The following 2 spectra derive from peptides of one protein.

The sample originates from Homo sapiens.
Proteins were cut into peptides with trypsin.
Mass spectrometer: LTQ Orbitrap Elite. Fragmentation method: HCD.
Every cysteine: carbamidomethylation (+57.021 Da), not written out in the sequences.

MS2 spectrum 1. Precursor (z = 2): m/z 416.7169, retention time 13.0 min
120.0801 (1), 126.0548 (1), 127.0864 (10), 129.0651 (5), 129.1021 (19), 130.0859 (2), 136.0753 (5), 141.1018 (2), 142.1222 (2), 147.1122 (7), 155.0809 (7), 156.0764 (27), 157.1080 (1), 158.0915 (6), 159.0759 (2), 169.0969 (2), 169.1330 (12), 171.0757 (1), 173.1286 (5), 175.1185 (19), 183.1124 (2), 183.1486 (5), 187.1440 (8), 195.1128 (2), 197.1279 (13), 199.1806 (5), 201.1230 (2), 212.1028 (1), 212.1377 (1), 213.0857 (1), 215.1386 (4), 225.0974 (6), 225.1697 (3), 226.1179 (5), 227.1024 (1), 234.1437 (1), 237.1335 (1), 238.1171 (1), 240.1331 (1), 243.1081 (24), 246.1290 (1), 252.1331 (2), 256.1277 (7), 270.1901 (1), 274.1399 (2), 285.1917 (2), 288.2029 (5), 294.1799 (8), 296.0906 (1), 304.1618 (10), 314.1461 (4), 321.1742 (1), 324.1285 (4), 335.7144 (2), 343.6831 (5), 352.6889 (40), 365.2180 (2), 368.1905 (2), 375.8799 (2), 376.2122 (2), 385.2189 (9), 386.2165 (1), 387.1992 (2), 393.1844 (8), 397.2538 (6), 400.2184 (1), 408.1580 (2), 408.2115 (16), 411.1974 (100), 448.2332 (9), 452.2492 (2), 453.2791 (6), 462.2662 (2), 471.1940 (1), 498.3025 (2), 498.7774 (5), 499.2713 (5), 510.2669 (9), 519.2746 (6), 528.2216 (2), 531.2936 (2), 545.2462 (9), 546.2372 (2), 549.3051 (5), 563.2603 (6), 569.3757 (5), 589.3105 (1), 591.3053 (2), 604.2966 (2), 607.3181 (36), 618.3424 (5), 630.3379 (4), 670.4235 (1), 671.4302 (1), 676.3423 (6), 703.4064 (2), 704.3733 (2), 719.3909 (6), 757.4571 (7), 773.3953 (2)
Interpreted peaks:
156.0764  y1
243.1081  y2
314.1461  y3
411.1974  y4
510.2669  y5
607.3181  y6
304.1618  y6++
704.3733  y7
352.6889  y7++
129.0651  b2
226.1179  b3
225.0974  y2-H2O
393.1844  y4-H2O
589.3105  y6-H2O
343.6831  y7-H2O++
127.0864  int(GP-CO)
141.1018  int(PA-CO)
155.0809  int(GP)
159.0759  int(AS)
169.0969  int(PA)
169.1330  int(PV-CO)
195.1128  int(PP)
197.1279  int(PV)
238.1171  int(PAS-H2O)
252.1331  int(GPP)
256.1277  int(PAS)
294.1799  int(PPV)
365.2180  int(PVPA)
452.2492  int(PVPAS)
462.2662  int(PPVPA)
549.3051  int(PPVPAS)
Sequences that fit:
  AGPPVPASH, probability 0.99

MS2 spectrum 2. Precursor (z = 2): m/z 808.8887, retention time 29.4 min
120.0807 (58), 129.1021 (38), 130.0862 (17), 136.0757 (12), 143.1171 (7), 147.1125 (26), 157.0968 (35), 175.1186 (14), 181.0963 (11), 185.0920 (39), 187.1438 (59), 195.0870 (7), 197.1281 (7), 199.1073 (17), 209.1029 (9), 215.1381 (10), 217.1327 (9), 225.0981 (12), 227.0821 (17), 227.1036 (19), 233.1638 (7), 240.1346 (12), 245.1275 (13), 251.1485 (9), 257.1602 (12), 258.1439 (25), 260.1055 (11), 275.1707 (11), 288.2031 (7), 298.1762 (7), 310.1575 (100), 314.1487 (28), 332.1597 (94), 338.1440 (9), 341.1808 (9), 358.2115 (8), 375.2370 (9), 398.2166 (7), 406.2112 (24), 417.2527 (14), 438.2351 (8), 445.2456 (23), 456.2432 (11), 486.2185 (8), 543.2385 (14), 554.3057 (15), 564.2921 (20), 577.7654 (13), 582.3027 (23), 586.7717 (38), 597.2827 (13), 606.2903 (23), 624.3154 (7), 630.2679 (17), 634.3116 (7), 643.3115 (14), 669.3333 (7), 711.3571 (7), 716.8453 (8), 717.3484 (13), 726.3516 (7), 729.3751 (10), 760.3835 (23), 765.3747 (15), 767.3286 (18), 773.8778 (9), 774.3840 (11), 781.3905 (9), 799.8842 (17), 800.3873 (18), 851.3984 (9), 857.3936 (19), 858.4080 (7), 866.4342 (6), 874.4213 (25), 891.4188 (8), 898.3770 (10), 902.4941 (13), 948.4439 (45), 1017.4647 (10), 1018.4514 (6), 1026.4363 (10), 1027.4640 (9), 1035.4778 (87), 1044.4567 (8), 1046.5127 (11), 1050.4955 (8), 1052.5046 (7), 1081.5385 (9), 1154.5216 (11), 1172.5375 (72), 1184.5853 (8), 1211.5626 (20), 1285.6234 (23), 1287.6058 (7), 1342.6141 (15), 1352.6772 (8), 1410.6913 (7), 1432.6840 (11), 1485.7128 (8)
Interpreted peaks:
147.1125  y1
275.1707  y2
406.2112  y3
760.3835  y4
891.4188  y5
948.4439  y6
1035.4778  y7
1172.5375  y8
586.7717  y8++
1285.6234  y9
643.3115  y9++
1432.6840  y10
716.8453  y10++
765.3747  y11++
185.0920  b2
332.1597  b3
445.2456  b4
582.3027  b5
669.3333  b6
726.3516  b7
857.3936  b8
1211.5626  b9
606.2903  b9++
1342.6141  b10
129.1021  y1-H2O
130.0862  y1-NH3
257.1602  y2-H2O
258.1439  y2-NH3
1017.4647  y7-H2O
1018.4514  y7-NH3
1154.5216  y8-H2O
577.7654  y8-H2O++
634.3116  y9-H2O++
314.1487  b3-H2O
564.2921  b5-H2O
597.2827  b9-H2O++
157.0968  a2
554.3057  a5
799.8842  parent-H2O++
217.1327  int(PF-CO)
225.0981  int(HS)
245.1275  int(PF)
251.1485  int(LH)
260.1055  int(MQ)
358.2115  int(PFL)
398.2166  int(FLH)
486.2185  int(MK[+226.0776])
543.2385  int(GMK[+226.0776])
120.0807  immonium F
717.3484  y10++ iso1
800.3873  parent-H2O++ iso1
Sequences that fit:
  SPFLHSGMK[+226.0776]MQK, probability 0.90

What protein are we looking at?
AT-rich interactive domain-containing protein 1A (ARID1A, O14497).